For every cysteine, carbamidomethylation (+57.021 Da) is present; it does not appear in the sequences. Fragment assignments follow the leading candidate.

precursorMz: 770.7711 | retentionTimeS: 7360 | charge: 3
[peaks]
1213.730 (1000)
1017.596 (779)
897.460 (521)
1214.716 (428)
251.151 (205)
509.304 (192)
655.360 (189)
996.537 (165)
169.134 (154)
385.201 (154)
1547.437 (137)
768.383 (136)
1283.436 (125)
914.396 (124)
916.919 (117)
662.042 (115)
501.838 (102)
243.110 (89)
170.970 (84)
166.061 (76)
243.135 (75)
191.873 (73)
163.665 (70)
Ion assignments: 1017.60: y9, 509.30: y9²⁺, 1213.73: y11, 251.15: b2, 655.36: b6, 385.20: b7²⁺, 897.46: b8, 996.54: b9, 243.11: internal-NQ, 243.14: internal-EL
Matches:
#1 IHGFTVNQVTPVPELFLTAVK, fairly high
Theoretical neutral mass: 2309.2784 Da; Precursor error: +5.7 ppm; Explained intensity: 66%; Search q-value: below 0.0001; Protein match: Presequence protease, mitochondrial (Pitrm1, Q8K411); Organism: Mus musculus

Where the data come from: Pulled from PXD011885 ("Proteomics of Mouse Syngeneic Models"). Organism: Mus musculus. Digestion protease: trypsin. Fragment spectra were generated by HCD and measured on Q Exactive.